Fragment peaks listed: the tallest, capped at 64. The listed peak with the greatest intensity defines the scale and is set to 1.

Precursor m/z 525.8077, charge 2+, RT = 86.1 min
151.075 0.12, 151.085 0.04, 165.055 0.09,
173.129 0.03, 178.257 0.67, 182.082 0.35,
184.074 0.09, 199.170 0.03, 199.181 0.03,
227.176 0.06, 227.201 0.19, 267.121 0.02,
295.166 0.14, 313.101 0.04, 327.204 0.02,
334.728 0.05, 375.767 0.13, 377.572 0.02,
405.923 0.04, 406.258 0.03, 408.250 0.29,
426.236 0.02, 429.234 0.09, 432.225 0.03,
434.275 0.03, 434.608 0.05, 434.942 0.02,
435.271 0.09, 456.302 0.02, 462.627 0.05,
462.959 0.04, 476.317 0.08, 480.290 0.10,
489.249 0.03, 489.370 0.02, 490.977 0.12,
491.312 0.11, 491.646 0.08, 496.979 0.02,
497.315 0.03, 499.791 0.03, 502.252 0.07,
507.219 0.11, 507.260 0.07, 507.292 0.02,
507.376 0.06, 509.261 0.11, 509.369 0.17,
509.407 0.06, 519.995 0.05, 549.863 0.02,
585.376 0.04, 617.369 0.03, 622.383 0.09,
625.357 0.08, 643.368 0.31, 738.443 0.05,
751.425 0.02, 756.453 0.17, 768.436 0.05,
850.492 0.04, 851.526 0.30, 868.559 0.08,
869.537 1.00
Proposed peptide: SIVETILIY [high]
Modifications: none; Monoisotopic mass: 1049.6009 Da; Error: -0.0 ppm; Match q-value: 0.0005; Protein match: Mitogen-activated protein kinase kinase kinase 5 (MAP3K5, Q99683); Order not shown by the fragments: S1-I2, T5-I6
Annotation:
| m/z | ion |
|---|---|
| 182.082 | y1+ |
| 295.166 | y2+ |
| 408.250 | y3+ |
| 622.383 | y5+ |
| 751.425 | y6+ |
| 850.492 | y7+ |
| 429.234 | b4+ |
| 643.368 | b6+ |
| 756.453 | b7+ |
| 869.537 | b8+ |
| 625.357 | b6-H2O+ |
| 738.443 | b7-H2O+ |
| 851.526 | b8-H2O+ |
| 173.129 | a2+ |
| 199.181 | internal-IL-CO |
| 227.176 | internal-IL |

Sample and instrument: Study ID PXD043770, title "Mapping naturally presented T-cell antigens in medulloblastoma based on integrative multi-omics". The sample analysed here came from Homo sapiens. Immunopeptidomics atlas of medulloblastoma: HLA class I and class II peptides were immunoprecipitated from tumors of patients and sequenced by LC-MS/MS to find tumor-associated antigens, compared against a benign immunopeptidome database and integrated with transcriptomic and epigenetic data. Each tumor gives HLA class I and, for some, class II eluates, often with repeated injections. The sample: material: brain tumor tissue; clinical group: medulloblastoma; extract: HLA class I immunoprecipitation (W6/32). The peptides were not produced by a protease digestion step. Setup: Orbitrap Fusion Lumos, CID.